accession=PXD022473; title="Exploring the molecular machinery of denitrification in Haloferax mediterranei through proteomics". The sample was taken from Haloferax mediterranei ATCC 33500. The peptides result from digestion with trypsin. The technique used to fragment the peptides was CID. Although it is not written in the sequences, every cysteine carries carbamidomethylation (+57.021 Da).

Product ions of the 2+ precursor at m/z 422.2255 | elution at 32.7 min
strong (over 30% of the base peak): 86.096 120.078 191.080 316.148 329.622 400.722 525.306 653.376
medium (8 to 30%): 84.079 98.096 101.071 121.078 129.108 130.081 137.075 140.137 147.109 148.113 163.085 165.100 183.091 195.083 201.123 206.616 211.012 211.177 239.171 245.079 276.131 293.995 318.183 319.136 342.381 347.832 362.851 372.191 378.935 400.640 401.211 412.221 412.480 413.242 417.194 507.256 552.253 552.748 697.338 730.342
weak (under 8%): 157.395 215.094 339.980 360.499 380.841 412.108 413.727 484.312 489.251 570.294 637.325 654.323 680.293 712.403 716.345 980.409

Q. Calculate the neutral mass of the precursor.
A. 842.436 Da, where the mass equals 2 times (m/z − 1.00728).

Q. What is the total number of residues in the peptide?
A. The peptide is 7 residues long.

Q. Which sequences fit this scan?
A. [+43.0058]-FQLHGAK
Conf.: 0.85
Competing matches: none

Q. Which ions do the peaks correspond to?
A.
- immonium K-NH3, 84.079
- immonium L/I, 86.096
- immonium Q, 101.071
- immonium F, 120.078
- y1, 147.109
- a1, 163.085
- b1, 191.080
- y2-NH3, 201.123
- y4++, 206.616
- b2, 319.136
- y4, 412.221
- y5, 525.306
- b4-NH3, 552.253
- y6, 653.376
- b6, 697.338

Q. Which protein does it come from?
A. A-type ATP synthase subunit I (atpI, I3R1C6), residues 504 to 510.

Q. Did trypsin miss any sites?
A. No missed cleavages.

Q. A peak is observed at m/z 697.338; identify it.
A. That's b6 at m/z 697.338, in other words the first 6 residues (FQLHGA), charge 1+.